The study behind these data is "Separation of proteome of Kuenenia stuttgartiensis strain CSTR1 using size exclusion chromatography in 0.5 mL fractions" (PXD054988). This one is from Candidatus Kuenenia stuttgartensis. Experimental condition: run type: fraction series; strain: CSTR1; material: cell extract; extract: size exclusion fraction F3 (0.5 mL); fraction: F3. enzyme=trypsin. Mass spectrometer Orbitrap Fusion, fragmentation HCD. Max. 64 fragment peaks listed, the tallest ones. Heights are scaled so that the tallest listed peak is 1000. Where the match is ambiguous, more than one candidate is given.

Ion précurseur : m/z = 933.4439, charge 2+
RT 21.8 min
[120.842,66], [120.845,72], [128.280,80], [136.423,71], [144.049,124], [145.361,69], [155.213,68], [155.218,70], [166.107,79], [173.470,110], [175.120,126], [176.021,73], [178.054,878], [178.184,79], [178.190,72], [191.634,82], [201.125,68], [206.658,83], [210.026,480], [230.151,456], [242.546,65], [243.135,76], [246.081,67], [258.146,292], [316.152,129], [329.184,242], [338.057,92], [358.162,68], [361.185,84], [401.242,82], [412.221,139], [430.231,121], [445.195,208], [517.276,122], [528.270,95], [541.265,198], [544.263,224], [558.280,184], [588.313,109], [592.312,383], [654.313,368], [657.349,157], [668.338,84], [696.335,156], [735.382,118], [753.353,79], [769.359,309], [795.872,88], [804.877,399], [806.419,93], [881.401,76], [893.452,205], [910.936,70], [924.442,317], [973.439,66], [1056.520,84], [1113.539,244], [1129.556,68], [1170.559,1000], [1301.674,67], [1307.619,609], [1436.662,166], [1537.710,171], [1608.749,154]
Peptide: [Carbamidomethyl]-SIATEHGGYSAFAGVGER [65%]
Precursor neutral mass: 1864.873 Da
Peak assignments: 175.120 y1, 230.151 a2, 258.146 b2, 329.184 b3, 361.185 y3, 412.221 b4-H2O, 430.231 b4, 517.276 y5, 541.265 b5-H2O, 588.313 y6, 654.313 y13²⁺, 668.338 a6, 696.335 b6, 735.382 y7, 753.353 b7, 769.359 y15²⁺, 795.872 y16-H2O²⁺, 804.877 y16²⁺, 806.419 y8, 893.452 y9, 924.442 p-H2O²⁺, 973.439 b9, 1056.520 y10, 1113.539 y11, 1170.559 y12, 1307.619 y13, 1436.662 y14, 1537.710 y15, 1608.749 y16